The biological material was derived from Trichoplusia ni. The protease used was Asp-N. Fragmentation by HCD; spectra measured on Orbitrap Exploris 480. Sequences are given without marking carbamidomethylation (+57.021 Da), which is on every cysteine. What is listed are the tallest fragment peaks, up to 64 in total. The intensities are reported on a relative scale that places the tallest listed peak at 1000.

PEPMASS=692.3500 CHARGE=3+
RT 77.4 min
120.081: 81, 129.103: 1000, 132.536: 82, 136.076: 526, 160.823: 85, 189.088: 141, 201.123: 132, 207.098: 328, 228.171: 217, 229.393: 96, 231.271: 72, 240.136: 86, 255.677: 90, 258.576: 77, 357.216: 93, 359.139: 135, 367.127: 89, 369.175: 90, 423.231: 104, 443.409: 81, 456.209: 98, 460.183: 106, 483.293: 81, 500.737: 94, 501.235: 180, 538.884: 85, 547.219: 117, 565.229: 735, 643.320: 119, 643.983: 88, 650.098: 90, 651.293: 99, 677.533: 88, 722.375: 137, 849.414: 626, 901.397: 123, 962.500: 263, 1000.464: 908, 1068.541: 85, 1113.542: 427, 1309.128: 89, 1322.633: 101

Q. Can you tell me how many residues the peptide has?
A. Residues: 18.

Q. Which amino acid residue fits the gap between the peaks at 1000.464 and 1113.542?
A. A difference of 113.078 is observed; it matches leucine or isoleucine (L/I), residue mass 113.084.

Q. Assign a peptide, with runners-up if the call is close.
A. VKETTYYDILGVKPTCTS
Reliability: secure

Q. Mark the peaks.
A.
136.076: Imm-Y
189.088: y2-18
207.098: y2
228.171: b2
357.216: b3
359.139: internal-PTC
367.127: y3
460.183: internal-PTCT
500.737: b8^2
547.219: y5-18
565.229: y5
722.375: b6
849.414: y8
962.500: y9
1000.464: b8
1113.542: b9

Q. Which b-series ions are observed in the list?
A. b2, b3, b6, b8 and b9.

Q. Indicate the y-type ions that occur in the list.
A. y2, y3, y5, y8 and y9.